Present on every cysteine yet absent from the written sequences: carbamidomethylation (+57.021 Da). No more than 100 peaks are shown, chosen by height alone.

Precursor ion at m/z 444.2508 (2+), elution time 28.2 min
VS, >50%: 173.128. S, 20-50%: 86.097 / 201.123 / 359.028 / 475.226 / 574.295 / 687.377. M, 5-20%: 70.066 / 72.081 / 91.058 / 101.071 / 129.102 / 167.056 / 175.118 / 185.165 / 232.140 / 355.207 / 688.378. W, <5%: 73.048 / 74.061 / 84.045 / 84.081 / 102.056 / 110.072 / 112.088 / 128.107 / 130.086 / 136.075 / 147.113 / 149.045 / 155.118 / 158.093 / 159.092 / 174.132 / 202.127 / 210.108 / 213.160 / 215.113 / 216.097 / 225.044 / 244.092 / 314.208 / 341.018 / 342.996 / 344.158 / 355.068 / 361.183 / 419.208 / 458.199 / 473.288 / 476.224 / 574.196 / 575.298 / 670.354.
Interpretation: TVLVNEGR (near certain, 99%)
Modified residues: none; Elemental formula: C37H66N12O13; Cleavages seen: 6 of 7
Annotation:
ion	m/z
V immonium	72.081
a1	74.061
E-H2O immonium	84.045
L/I immonium	86.097
E immonium	102.056
R-NH3 immonium	112.088
y1-NH3	158.093
a2	173.128
a2 M+1	174.132
y1	175.118
internal VL-CO	185.165
b2	201.123
b2 M+1	202.127
internal VL	213.160
y2-NH3	215.113
internal NE-CO	216.097
y2	232.140
internal NE	244.092
b3	314.208
y3-NH3	344.158
y3	361.183
y4-NH3	458.199
y4	475.226
y5	574.295
y5 M+1	575.298
y6-NH3	670.354
y6	687.377
y6 M+1	688.378

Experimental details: The sample comes from Dreissena polymorpha. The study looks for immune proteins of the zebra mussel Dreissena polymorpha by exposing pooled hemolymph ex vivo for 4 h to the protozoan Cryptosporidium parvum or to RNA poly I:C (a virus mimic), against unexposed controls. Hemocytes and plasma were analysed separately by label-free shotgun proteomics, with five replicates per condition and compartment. Protease for the digest: trypsin. Acquired on Q Exactive HF.